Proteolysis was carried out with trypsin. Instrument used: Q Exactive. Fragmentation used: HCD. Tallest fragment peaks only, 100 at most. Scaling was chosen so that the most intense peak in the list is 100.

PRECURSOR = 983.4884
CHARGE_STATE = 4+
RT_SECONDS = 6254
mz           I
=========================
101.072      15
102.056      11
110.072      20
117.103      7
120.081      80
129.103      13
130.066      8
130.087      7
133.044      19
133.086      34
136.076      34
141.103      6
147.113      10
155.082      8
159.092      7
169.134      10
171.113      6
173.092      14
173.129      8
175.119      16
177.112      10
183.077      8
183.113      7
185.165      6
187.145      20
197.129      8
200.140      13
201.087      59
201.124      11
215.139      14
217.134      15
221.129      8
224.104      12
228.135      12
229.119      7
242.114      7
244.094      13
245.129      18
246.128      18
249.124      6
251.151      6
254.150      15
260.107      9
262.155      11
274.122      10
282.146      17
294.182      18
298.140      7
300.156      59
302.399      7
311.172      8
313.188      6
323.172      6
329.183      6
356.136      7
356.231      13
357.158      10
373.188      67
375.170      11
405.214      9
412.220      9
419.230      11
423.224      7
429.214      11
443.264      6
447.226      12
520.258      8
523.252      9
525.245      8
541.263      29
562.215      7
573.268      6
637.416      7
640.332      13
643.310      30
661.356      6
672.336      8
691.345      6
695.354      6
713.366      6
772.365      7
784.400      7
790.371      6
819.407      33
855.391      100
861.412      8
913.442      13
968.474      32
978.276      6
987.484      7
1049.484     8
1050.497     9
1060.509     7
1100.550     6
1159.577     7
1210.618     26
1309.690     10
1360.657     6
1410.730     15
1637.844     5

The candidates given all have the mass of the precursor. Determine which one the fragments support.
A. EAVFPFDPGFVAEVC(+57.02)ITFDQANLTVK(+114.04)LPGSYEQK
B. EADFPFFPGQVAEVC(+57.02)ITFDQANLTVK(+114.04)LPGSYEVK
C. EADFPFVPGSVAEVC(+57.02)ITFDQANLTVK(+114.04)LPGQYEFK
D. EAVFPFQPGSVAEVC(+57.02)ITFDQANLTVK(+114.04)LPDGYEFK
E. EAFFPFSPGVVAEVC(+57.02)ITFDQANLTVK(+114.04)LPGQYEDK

EAVFPFQPGSVAEVC(+57.02)ITFDQANLTVK(+114.04)LPDGYEFK, choice D. Compare the matched b and y ions: 5 for A, 2 for B, 4 for C, 18 for D and 2 for E.

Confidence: 99%
Fragment assignments: 101.072: imm Q | 102.056: a1 | 120.081: imm F | 129.103: y1-H2O | 130.087: y1-NH3 | 133.044: imm C(cam) | 136.076: imm Y | 147.113: y1 | 155.082: internal PG | 171.113: internal AV | 173.092: a2 | 173.129: internal TV-CO | 183.077: b2-H2O | 183.113: internal TV-H2O | 187.145: internal IT-CO | 197.129: internal IT-H2O | 200.140: internal NL-CO | 201.087: b2 | 201.124: internal TV | 215.139: internal IT | 217.134: internal FP-CO | 221.129: internal TF-CO | 224.104: internal PGS-H2O | 228.135: internal NL | 229.119: internal EV | 242.114: internal PGS | 244.094: internal DQ | 245.129: internal FP | 246.128: internal C(+57.02)I-CO | 249.124: internal TF | 260.107: internal VC(+57.02) | 274.122: internal C(+57.02)I | 282.146: b3-H2O | 294.182: y2 | 300.156: b3 | 311.172: internal NLT-H2O | 329.183: internal NLT | 356.231: internal K(+114.04)L | 357.158: internal C(+57.02)IT-H2O | 373.188: internal PFQ | 375.170: internal C(+57.02)IT | 405.214: y3-H2O | 412.220: internal PGSVA | 419.230: a4 | 423.224: y3 | 429.214: b4-H2O | 443.264: internal TVK(+114.04) | 447.226: b4 | 520.258: internal FPFQ | 541.263: internal PGSVAE | 562.215: internal PDGYE | 643.310: y5 | 691.345: b6 | 819.407: b7 | 855.391: y7 | 968.474: y8 | 1060.509: b10 | 1100.550: y18(2+) | 1159.577: b11 | 1210.618: y9 | 1309.690: y10 | 1410.730: y11 | 1637.844: y13